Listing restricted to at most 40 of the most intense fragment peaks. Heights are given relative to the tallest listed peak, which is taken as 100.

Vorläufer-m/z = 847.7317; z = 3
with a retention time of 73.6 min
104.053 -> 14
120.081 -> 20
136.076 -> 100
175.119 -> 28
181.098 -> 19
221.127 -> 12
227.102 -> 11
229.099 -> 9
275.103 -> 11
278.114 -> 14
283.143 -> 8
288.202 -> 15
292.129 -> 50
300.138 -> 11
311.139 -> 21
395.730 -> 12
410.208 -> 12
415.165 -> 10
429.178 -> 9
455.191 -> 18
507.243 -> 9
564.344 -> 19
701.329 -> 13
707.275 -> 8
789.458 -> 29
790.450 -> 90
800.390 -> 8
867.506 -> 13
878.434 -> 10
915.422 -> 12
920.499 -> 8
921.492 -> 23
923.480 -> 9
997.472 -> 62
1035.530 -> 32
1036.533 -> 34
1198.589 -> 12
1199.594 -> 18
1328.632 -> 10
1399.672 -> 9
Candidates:
  YQYFVVDPMAEYNMPEYILR: secure
PTMs: none | Calculated mass: 2540.1756 Da | Precursor mass error: -0.9 ppm | Matched intensity: 76% | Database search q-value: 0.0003 | Source protein: Receptor-type tyrosine-protein phosphatase S (Q4JFL7) | Position in protein: 1352-1371 | Protein's organism: Rattus norvegicus | Precursor neutral mass: 2540.173 Da | Residues the ladder does not order: Y1-Q2, F4-V5, P8-E11, P15-E16, Y17-I18
Marked peaks: Imm-M at 104.05, Imm-F at 120.08, Imm-Y at 136.08, y1 at 175.12, int PE at 227.10, int PM at 229.10, b2-17 at 275.10, int YN at 278.11, int YF-28 at 283.14, y2 at 288.20, b2 at 292.13, int PMA at 300.14, int YF at 311.14, y6^2 at 395.73, int YFV at 410.21, int DPMA at 415.17, int PMAE at 429.18, b3 at 455.19, y4 at 564.34, b5 at 701.33, y6 at 790.45, b6 at 800.39, b7 at 915.42, y7 at 921.49, y8 at 1035.53, y8 isotope at 1036.53, y9 at 1198.59, y9 isotope at 1199.59

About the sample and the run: Organisms in this study: Mus musculus and Rattus norvegicus. Brain or neuron membrane fractions solubilized in CL-91, affinity-purified, run briefly on SDS-PAGE, lanes cut in two sections, in-gel trypsin digest; nanoLC C18, acetic acid/acetonitrile gradient, Orbitrap Elite (CID top10) or Q Exactive HF-X (HCD top25), positive mode. Digestion enzyme: trypsin.